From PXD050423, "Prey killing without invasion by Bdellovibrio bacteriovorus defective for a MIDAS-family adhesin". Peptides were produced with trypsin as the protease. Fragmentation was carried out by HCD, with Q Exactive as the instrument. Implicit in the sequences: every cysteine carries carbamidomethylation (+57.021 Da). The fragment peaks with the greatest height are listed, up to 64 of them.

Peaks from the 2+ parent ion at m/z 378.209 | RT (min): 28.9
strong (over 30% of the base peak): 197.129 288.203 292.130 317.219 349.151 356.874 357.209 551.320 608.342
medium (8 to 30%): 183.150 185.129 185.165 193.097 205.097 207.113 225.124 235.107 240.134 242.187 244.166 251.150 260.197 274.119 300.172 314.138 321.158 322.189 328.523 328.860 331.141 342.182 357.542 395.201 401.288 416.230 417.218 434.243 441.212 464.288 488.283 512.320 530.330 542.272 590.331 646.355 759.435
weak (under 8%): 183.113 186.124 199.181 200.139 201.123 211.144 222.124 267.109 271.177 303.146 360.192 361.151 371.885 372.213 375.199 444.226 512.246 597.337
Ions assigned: y6 (608.342), y3 (317.219), int. GSFG (349.151), b3 (292.130), y5 (551.320), y2 (260.197), y4 (464.288), b2 (205.097), y6-H2O (590.331), b3-H2O (274.119), y2-H2O (242.187)
Putative IDs: {"FGSFGLK": "confident"}
Mods: none; Elemental formula: C37H54N8O9; Theoretical neutral mass: 754.4014 Da; Matched intensity: 37%; Bonds covered: 5 of 6; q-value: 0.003; Observed mass: 754.403 Da; Cleavage: one end was not made by the enzyme